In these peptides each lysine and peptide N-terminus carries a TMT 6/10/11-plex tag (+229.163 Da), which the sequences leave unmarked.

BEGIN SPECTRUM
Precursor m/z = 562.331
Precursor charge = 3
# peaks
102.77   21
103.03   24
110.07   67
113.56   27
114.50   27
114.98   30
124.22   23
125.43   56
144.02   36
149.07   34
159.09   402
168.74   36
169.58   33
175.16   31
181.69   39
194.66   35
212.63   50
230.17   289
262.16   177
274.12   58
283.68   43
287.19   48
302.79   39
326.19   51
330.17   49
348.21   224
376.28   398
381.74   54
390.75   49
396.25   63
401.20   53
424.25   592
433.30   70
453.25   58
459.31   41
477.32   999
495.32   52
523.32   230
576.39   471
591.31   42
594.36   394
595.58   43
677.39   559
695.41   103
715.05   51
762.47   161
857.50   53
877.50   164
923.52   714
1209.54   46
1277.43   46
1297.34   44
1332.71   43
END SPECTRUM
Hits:
- GHVATLDWVTK (0.99)
Calculated monoisotopic mass: 1683.9714 Da; Share of listed intensity explained: 84%; Bond coverage: 10 of 10; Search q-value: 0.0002; From protein: WD repeat-containing protein 46 (WDR46, Q5TJE7); Protein's organism: Canis lupus
Peak identities:
  477.32 y2
  923.52 b7
  424.25 b2
  677.39 b5-18
  576.39 y3
  159.09 imm W
  376.28 y1
  594.36 b4
  230.17 tag ion
  523.32 b3
  348.21 b5(2+)
  262.16 b3(2+)
  877.50 y5
  762.47 y4
  695.41 b5
  110.07 imm H
  396.25 a2
  453.25 b7-18(2+)
  401.20 int(ATLD)
  495.32 a3
  212.63 b2(2+)
  330.17 int(TLD)
  287.19 b1
  459.31 y2-18

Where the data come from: The sample originates from Canis lupus familiaris. Experimental condition: strain: MDCK-II. Peptides were produced with trypsin as the protease. Spectra from Orbitrap Fusion Lumos.